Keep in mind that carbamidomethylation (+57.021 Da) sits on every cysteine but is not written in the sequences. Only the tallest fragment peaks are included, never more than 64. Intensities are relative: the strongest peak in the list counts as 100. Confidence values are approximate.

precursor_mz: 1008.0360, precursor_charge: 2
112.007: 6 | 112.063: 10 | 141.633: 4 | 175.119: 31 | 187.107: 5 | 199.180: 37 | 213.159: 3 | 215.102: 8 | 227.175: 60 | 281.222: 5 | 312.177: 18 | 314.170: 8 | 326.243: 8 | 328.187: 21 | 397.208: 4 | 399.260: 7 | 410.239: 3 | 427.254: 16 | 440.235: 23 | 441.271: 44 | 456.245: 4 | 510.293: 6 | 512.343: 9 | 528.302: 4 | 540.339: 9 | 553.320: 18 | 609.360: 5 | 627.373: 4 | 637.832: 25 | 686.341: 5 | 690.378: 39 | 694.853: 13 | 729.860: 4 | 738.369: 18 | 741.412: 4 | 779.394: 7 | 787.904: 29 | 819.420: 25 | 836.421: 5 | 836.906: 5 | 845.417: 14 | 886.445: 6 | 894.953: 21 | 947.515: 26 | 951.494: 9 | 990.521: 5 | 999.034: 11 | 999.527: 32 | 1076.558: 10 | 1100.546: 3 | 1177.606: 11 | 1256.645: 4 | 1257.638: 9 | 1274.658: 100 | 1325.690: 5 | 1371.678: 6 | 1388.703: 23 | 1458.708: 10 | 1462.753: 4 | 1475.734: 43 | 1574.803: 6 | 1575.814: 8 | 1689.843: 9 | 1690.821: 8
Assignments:
1274.66 → y10
227.18 → b2
441.27 → b4
1475.73 → y12
690.38 → y5
199.18 → a2
999.53 → parent-NH3++
175.12 → y1
787.90 → y13++
947.52 → y7
637.83 → y10++
819.42 → y6
1388.70 → y11
440.24 → y3
328.19 → int(LVD)
894.95 → y15++
553.32 → y4
738.37 → y12++
312.18 → y2
427.25 → int(LVDV)
845.42 → y14++
694.85 → y11++
1177.61 → y9
999.03 → parent-H2O++
1076.56 → y8
1458.71 → y12-NH3
951.49 → y16++
540.34 → b5
512.34 → a5
1257.64 → y10-NH3
215.10 → int(VD)
314.17 → int(VDV)
326.24 → b3
1575.81 → y13 isotope
779.39 → y13-NH3++
1371.68 → y11-NH3
886.45 → y15-NH3++
1574.80 → y13
187.11 → int(VS)
686.34 → y11-NH3++
1325.69 → b12
836.91 → y14-NH3++
609.36 → b6-H2O
741.41 → b7
627.37 → b6
729.86 → y12-NH3++
1256.65 → y10-H2O
456.25 → int(PTEK)
1462.75 → b13
213.16 → int(LV)
First choice: ILVDVSNPTEKEHLQHR
Match confidence: 99%
Calculated mass: 2014.0596 Da
Error: -1.1 ppm
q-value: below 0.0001
Neutral mass: 2014.057 Da
Order not fixed by the main ion series: none

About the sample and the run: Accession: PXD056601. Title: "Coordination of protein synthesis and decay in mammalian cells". Organism(s): Mus musculus. Digest: trypsin. How were the spectra acquired? On Orbitrap Exploris 480, using HCD.